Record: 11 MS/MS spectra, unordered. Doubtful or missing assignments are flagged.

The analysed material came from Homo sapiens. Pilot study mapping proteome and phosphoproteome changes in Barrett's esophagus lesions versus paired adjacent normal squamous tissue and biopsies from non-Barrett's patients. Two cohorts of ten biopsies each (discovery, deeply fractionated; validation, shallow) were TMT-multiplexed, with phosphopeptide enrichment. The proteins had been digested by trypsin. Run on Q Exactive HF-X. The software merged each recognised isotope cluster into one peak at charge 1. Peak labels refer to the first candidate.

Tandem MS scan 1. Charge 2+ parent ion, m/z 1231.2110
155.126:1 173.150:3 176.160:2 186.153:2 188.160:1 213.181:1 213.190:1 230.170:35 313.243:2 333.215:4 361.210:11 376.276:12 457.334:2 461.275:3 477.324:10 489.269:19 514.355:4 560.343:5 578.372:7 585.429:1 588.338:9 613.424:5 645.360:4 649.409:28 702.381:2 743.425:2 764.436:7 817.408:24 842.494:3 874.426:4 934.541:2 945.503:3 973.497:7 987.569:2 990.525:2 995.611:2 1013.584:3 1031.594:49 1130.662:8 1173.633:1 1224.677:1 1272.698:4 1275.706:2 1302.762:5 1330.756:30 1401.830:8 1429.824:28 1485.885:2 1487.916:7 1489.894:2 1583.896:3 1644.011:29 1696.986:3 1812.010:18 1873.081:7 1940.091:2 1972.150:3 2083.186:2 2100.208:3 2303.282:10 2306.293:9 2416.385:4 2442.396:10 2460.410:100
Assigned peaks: y1 +K[TMT6plex] at 376.276; y2 +T at 477.324; y3 +T at 578.372; y4 +A at 649.409; y5 +D at 764.436; y7 +GI at 934.541; y8 +P at 1031.594; y9 +V at 1130.662; y10 +K[TMT6plex] at 1487.916; y12 +GV at 1644.011; y15 +GGD at 1873.081; y16 +V at 1972.150; y17 +Q at 2100.208; b1 +[TMT6plex]-M at 361.210; b2 +Q at 489.269; b3 +V at 588.338; b4 +G at 645.360; b5 +G at 702.381; b6 +D at 817.408; b7 +G at 874.426; b8 +V at 973.497; b9 +K[TMT6plex] at 1330.756; b10 +V at 1429.824; b12 +PG at 1583.896; b13 +I at 1696.986; b14 +D at 1812.010; y8-H2O at 1013.584; y17-NH3 at 2083.186; a1 at 333.215; a2 at 461.275; a3 at 560.343; a8 at 945.503; a9 at 1302.762; a10 at 1401.830; precursor at 2460.410; int VK[TMT6plex] at 457.334; int GVK[TMT6plex] at 514.355; int GVK[TMT6plex]V at 613.424; whole tag at 230.170
Suggested sequence: [TMT6plex]-MQVGGDGVK[TMT6plex]VPGIDATTK[TMT6plex] as its M+1 isotope
Est. probability: 99%
Next best: none found
Mods: a TMT 6/10/11-plex tag on the N-terminus, a TMT 6/10/11-plex tag on K9 and a TMT 6/10/11-plex tag on K18
Matched intensity: 88%
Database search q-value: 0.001
Precursor neutral mass: 2460.407 Da (M+1 peak)
Residues the ladder does not order: none

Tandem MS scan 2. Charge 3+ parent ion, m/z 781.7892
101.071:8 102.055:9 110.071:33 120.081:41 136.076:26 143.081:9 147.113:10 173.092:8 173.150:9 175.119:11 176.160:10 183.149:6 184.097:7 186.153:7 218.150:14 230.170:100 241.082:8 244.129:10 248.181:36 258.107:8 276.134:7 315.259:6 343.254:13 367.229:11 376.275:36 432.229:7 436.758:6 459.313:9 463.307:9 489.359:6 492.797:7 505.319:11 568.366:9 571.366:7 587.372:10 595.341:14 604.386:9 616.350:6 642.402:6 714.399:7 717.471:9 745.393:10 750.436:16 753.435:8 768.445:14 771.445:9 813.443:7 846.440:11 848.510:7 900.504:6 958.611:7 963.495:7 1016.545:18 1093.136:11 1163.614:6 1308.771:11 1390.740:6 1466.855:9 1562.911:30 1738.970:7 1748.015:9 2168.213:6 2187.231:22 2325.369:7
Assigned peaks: y1 +K[TMT6plex] at 376.275; y2 +E at 505.319; y3 +V at 604.386; y4 +L at 717.471; y5 +M at 848.510; y10 at 1748.015; b1 +[TMT6plex]-H at 367.229; b3 +LD at 595.341; b7 at 1308.771; b9^2 +WM at 813.443; b10 +L at 1738.970; immonium E at 102.055; immonium H at 110.071; whole tag at 230.170
Suggested sequence: [TMT6plex]-HLDLEK[TMT6plex]NWMLVEK[TMT6plex] as its M+1 isotope
Est. probability: 99%
Next best: none found
Mods: a TMT 6/10/11-plex tag on the N-terminus, a TMT 6/10/11-plex tag on K6 and a TMT 6/10/11-plex tag on K13
Matched intensity: 33%
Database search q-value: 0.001
Precursor neutral mass: 2342.346 Da (M+1 peak)
Residues the ladder does not order: L2-D3, L4-N7

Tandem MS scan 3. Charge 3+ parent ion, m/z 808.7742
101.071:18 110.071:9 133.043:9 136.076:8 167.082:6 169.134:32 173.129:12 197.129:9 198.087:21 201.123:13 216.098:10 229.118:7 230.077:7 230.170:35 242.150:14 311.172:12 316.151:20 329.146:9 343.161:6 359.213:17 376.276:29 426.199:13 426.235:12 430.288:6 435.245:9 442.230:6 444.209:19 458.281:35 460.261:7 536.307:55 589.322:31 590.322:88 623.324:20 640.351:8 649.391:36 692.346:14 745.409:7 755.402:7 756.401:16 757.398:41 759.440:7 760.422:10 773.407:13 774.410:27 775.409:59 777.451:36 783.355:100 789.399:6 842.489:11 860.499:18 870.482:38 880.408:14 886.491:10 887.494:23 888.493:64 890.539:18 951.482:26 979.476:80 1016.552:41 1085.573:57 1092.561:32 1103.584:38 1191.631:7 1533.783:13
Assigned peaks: y1 +K[TMT6plex] at 376.276; y2 +C[Carbamidomethyl] at 536.307; y3 +L at 649.391; y4 +Q at 777.451; y5 +I at 890.539; b1 +[TMT6plex]-E at 359.213; b2 +T at 460.261; b3 +Y at 623.324; b4 +C[Carbamidomethyl] at 783.355; b5 +P at 880.408; b6 +V at 979.476; b7 +I at 1092.561; b8 +V at 1191.631; b11 +DNL at 1533.783; y4-H2O at 759.440; y4-NH3 at 760.422; a6 at 951.482; int VDN at 329.146; int DNL at 343.161; int IVDN at 442.230; immonium Q at 101.071; immonium C(cam) at 133.043; immonium Y at 136.076; whole tag at 230.170
Suggested sequence: [TMT6plex]-ETYC[Carbamidomethyl]PVIVDNLIQLC[Carbamidomethyl]K[TMT6plex] as its M+1 isotope
Est. probability: 99%
Next best: none found
Mods: a TMT 6/10/11-plex tag on the N-terminus, carbamidomethylation on C4, carbamidomethylation on C15 and a TMT 6/10/11-plex tag on K16
Matched intensity: 40%
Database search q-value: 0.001
Precursor neutral mass: 2423.301 Da (M+1 peak)
Residues the ladder does not order: D9-L11

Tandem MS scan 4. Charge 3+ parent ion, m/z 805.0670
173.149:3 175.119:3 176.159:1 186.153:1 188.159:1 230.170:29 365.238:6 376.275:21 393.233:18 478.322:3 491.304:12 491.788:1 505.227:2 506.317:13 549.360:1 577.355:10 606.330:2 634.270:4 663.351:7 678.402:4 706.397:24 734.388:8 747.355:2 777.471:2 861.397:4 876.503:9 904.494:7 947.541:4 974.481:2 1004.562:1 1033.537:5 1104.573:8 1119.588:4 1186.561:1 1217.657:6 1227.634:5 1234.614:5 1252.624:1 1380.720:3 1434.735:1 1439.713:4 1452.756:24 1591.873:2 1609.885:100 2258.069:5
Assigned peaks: y1 +R at 175.119; y8 at 1227.634; y10 +PD at 1439.713; b2 +[TMT6plex]-C[Carbamidomethyl]D at 505.227; b3 +E at 634.270; b4 +I at 747.355; b5 +N at 861.397; b6 +L at 974.481; b8 +PD at 1186.561; whole tag at 230.170
Suggested sequence: [TMT6plex]-C[Carbamidomethyl]DEINLPDMDK[TMT6plex]YGTQR
Est. probability: 90%
Next best: none found
Mods: a TMT 6/10/11-plex tag on the N-terminus, carbamidomethylation on C1 and a TMT 6/10/11-plex tag on K11
Matched intensity: 15%
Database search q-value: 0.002
Precursor neutral mass: 2412.179 Da
Residues the ladder does not order: C1-D2, P7-D8, M9-Q15

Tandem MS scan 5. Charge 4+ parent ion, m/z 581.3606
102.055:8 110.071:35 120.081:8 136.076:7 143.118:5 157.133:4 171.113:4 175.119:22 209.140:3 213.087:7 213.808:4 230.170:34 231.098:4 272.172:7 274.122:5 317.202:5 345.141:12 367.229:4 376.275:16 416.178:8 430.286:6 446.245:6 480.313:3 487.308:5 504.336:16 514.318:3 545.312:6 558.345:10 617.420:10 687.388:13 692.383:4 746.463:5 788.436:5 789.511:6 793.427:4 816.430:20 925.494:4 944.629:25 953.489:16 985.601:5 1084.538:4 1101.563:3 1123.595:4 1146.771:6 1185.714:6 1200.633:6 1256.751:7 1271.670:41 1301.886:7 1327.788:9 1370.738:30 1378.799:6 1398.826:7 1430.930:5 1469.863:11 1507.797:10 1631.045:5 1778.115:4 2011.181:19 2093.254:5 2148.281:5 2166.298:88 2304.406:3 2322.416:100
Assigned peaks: y1 +K[TMT6plex] at 376.275; y5 at 944.629; y6 +K[TMT6plex] at 1301.886; y7 +E at 1430.930; y9 +TV at 1631.045; y10 +F at 1778.115; b1 +[TMT6plex]-S at 317.202; b2 +E at 446.245; b3 +V at 545.312; b4 +F at 692.383; b5 +T at 793.427; b8 +VEK[TMT6plex] at 1378.799; precursor at 2322.416; immonium E at 102.055; immonium F at 120.081; whole tag at 230.170
Suggested sequence: [TMT6plex]-SEVFTVEK[TMT6plex]PGGK[TMT6plex]K[TMT6plex]
Est. probability: 90%
Next best: none found
Mods: a TMT 6/10/11-plex tag on the N-terminus, a TMT 6/10/11-plex tag on K8, a TMT 6/10/11-plex tag on K12 and a TMT 6/10/11-plex tag on K13
Matched intensity: 32%
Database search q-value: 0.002
Precursor neutral mass: 2321.413 Da
Residues the ladder does not order: P9-K12

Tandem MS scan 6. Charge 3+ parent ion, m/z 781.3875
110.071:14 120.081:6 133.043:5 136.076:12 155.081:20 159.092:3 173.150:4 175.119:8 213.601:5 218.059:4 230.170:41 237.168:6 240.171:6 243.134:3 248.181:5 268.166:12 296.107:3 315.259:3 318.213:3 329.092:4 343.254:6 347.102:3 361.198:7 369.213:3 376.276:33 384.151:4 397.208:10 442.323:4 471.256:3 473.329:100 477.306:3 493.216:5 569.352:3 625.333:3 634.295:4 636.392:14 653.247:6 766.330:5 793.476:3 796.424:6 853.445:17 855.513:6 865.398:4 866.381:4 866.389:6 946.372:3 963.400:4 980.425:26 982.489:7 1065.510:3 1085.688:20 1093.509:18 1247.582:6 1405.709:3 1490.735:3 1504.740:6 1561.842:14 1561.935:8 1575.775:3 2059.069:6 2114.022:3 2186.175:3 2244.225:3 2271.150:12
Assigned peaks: y1 +K[TMT6plex] at 376.276; y2 +P at 473.329; y2^2 at 237.168; y3 +Y at 636.392; y4 +C[Carbamidomethyl] at 796.424; y5 +G at 853.445; y6 +E at 982.489; b5 at 493.216; b6 +C[Carbamidomethyl] at 653.247; b7 +L at 766.330; b8 +V at 865.398; b9 +D at 980.425; b10 +L at 1093.509; b12 +PG at 1247.582; y17-NH3 at 2114.022; b9-NH3 at 963.400; a10 at 1065.510; int PG at 155.081; int GC[Carbamidomethyl] at 218.059; int LE at 243.134; int LPG at 268.166; int EGC[Carbamidomethyl]-H2O at 329.092; int EGC[Carbamidomethyl] at 347.102; int PGLE at 397.208; immonium H at 110.071; immonium C(cam) at 133.043; immonium Y at 136.076; whole tag at 230.170
Suggested sequence: NPSGHC[Carbamidomethyl]LVDLPGLEGC[Carbamidomethyl]YPK[TMT6plex]
Est. probability: 99%
Next best: none found
Mods: carbamidomethylation on C6, carbamidomethylation on C16 and a TMT 6/10/11-plex tag on K19
Matched intensity: 68%
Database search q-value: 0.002
Precursor neutral mass: 2341.141 Da
Residues the ladder does not order: N1-H5, P11-G12

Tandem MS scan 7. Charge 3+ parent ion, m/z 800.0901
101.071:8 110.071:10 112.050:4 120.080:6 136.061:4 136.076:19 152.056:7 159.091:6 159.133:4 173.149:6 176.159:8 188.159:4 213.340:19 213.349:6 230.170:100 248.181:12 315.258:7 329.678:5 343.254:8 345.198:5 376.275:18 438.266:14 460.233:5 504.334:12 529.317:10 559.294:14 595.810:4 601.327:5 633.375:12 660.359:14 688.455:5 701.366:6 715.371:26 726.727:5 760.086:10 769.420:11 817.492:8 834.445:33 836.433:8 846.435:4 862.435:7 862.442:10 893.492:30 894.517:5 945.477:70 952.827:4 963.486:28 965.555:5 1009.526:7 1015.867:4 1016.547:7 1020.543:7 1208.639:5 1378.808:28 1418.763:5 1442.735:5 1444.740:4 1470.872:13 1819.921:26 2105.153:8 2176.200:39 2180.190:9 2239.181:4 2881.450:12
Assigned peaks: y5 at 894.517; y6 +A at 965.555; y8 +NE at 1208.639; b2 +[TMT6plex]-AH at 438.266; b3 +Y at 601.327; b4^2 +G at 329.678; b5 +G at 715.371; b6 +F at 862.442; b7 +T at 963.486; b9^2 +VQ at 595.810; b7-H2O at 945.477; a6 at 834.445; immonium Q at 101.071; immonium H at 110.071; immonium F at 120.080; immonium Y at 136.076; whole tag at 230.170
Suggested sequence: [TMT6plex]-AHYGGFTVQNEANK[TMT6plex]YQI
Est. probability: 99%
Next best: none found
Mods: a TMT 6/10/11-plex tag on the N-terminus and a TMT 6/10/11-plex tag on K14
Matched intensity: 43%
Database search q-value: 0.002
Precursor neutral mass: 2397.248 Da
Residues the ladder does not order: A1-H2, V8-Q9, N10-E11, N13-I17

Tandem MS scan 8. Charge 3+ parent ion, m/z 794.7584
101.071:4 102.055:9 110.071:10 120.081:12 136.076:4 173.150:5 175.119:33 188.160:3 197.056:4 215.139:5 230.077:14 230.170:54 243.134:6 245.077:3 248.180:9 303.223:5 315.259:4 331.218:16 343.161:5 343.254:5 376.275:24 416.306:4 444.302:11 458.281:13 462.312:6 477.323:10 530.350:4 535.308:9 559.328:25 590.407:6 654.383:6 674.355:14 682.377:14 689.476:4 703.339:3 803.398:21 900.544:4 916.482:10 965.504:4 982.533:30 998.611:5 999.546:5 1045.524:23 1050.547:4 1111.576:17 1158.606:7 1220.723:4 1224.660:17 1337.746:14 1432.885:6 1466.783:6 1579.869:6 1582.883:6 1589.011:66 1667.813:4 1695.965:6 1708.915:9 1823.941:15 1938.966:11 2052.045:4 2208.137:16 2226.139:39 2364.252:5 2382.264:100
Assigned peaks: y1 +R at 175.119; y6 at 982.533; y7 +E at 1111.576; y8 +I at 1224.660; y9 +I at 1337.746; y10 +E at 1466.783; y11 +L at 1579.869; y12 +E at 1708.915; y13 +D at 1823.941; y14 +N[Deamidated] at 1938.966; y15 +L at 2052.045; b1 +[TMT6plex]-T at 331.218; b2 +L at 444.302; b3 +N[Deamidated] at 559.328; b4 +D at 674.355; b5 +E at 803.398; b6 +L at 916.482; b7 +E at 1045.524; b8 +I at 1158.606; b15 at 2208.137; y6-NH3 at 965.504; a1 at 303.223; a2 at 416.306; precursor at 2382.264; immonium E at 102.055; immonium F at 120.081; whole tag at 230.170
Suggested sequence: [TMT6plex]-TLN[Deamidated]DELEIIEGMK[TMT6plex]FDR
Est. probability: 99%
Next best: none found
Mods: a TMT 6/10/11-plex tag on the N-terminus, deamidation on N3 and a TMT 6/10/11-plex tag on K13
Matched intensity: 60%
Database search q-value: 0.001
Precursor neutral mass: 2381.253 Da
Residues the ladder does not order: G11-D15

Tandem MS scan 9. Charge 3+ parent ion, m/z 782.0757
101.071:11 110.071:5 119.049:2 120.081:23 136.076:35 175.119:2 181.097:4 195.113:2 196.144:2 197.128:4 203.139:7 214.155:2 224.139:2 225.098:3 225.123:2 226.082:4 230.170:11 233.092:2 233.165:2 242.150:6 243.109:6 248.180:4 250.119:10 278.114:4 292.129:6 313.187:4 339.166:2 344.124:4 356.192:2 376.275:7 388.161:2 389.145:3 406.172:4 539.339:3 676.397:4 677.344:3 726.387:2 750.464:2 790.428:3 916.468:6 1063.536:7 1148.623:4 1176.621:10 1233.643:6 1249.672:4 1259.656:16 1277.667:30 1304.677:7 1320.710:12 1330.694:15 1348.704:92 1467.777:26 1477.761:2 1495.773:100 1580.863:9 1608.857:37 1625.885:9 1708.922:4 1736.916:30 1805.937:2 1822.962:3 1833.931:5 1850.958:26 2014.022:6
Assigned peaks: y2 +LA at 203.139; b6 at 916.468; b7 +F at 1063.536; b8 +L at 1176.621; b9 +T at 1277.667; b10 +A at 1348.704; b11 +F at 1495.773; b12 +L at 1608.857; b13 +Q at 1736.916; b14 +N at 1850.958; b15 +Y at 2014.022; y3-H2O at 313.187; b9-H2O at 1259.656; b10-H2O at 1330.694; b11-H2O at 1477.761; b14-NH3 at 1833.931; a8 at 1148.623; a9 at 1249.672; a10 at 1320.710; a11 at 1467.777; a12 at 1580.863; a13 at 1708.922; a14 at 1822.962; int LQ-CO at 214.155; int LQ at 242.150; int QN at 243.109; int NY-CO at 250.119; int NY at 278.114; int YQ at 292.129; int LQN at 356.192; int QNY at 406.172; immonium Q at 101.071; immonium F at 120.081; immonium Y at 136.076; whole tag at 230.170
Suggested sequence: [TMT6plex]-NTGREEFLTAFLQNYQLA
Est. probability: 99%
Next best: none found
Mods: a TMT 6/10/11-plex tag on the N-terminus
Matched intensity: 86%
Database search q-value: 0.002
Precursor neutral mass: 2343.205 Da
Residues the ladder does not order: N1-E6, L17-A18

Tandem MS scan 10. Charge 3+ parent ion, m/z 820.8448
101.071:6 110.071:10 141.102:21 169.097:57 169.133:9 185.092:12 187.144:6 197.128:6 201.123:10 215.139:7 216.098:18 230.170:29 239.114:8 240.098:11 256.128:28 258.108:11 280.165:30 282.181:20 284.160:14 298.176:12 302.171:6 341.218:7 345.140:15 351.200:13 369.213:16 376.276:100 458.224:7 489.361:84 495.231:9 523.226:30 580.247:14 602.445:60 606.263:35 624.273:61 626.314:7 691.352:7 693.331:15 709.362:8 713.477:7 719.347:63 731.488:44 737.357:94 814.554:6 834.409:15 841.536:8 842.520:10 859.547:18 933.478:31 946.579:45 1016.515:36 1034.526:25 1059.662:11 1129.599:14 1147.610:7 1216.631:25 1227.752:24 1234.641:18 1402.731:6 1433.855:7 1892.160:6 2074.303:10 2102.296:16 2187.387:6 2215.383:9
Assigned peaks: no ion series assigned
Suggested sequence: no reliable match
Precursor neutral mass: 2459.513 Da

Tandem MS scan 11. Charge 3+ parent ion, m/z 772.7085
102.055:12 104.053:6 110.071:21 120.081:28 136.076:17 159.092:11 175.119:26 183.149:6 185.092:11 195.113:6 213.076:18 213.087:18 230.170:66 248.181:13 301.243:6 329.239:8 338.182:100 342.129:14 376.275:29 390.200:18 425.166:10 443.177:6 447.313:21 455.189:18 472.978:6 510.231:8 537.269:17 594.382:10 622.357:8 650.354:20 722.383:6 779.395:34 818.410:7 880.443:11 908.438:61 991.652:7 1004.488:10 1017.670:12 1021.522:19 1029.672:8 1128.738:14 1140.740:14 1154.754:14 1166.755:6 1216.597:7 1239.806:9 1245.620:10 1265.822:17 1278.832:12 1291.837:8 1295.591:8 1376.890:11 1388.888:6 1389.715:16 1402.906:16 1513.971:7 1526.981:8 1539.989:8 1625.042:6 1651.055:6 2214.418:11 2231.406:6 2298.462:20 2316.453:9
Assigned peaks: y1 +R at 175.119; y2 +Y at 338.182; y4 +GN[Deamidated] at 510.231; y6 +VI at 722.383; y11 at 1295.591; b1 +[TMT6plex]-C[Carbamidomethyl] at 390.200; b2 +F at 537.269; b3 +I at 650.354; b4 +E at 779.395; b5 +E at 908.438; b6 +I at 1021.522; a3 at 622.357; a5 at 880.443; int PDE at 342.129; int PDET at 443.177; immonium E at 102.055; immonium M at 104.053; immonium F at 120.081; immonium Y at 136.076; whole tag at 230.170
Suggested sequence: [TMT6plex]-C[Carbamidomethyl]FIEEIPDETMVIGN[Deamidated]YR
Est. probability: 99%
Next best: none found
Mods: a TMT 6/10/11-plex tag on the N-terminus, carbamidomethylation on C1 and deamidation on N15
Matched intensity: 49%
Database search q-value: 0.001
Precursor neutral mass: 2315.104 Da
Residues the ladder does not order: P7-M11, V12-I13, G14-N15